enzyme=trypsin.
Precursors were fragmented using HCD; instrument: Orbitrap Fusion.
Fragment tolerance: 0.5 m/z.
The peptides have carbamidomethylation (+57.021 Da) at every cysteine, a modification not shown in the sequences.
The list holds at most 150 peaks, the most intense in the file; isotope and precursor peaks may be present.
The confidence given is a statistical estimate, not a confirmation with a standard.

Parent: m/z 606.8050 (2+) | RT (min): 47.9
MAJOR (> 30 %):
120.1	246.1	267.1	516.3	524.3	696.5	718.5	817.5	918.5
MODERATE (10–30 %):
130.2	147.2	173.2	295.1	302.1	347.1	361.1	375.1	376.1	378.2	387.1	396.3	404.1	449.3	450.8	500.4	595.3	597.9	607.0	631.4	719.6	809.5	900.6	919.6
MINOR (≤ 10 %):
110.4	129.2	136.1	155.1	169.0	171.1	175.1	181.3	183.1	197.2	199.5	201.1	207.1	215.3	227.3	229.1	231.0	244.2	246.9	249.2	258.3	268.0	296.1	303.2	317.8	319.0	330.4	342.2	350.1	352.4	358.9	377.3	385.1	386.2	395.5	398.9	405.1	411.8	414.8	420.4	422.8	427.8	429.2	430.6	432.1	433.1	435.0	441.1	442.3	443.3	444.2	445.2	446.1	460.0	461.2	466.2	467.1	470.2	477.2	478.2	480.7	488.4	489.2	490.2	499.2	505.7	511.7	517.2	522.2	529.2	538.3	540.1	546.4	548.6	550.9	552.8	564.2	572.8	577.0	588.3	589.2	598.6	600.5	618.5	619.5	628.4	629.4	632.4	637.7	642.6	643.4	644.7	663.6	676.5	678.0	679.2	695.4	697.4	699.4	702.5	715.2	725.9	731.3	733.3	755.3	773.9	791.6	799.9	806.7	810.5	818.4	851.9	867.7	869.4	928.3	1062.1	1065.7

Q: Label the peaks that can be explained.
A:
- y1, 175.1
- y2, 246.1
- y5, 516.3
- y6, 631.4
- y7, 718.5
- y8, 817.5
- y9, 918.5
- b2, 295.1
- b3, 396.3
- b6, 697.4
- y2-17, 229.1
- y10-18^2+, 524.3
- b3-18, 378.2
- a2, 267.1
- p-18^2+, 597.9
- y5 M+1, 517.2
- y6 M+1, 632.4
- y7 M+1, 719.6
- y8 M+1, 818.4
- y9 M+1, 919.6

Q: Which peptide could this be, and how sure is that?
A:
#1 FFTVSDAQAAR (prob. 0.99)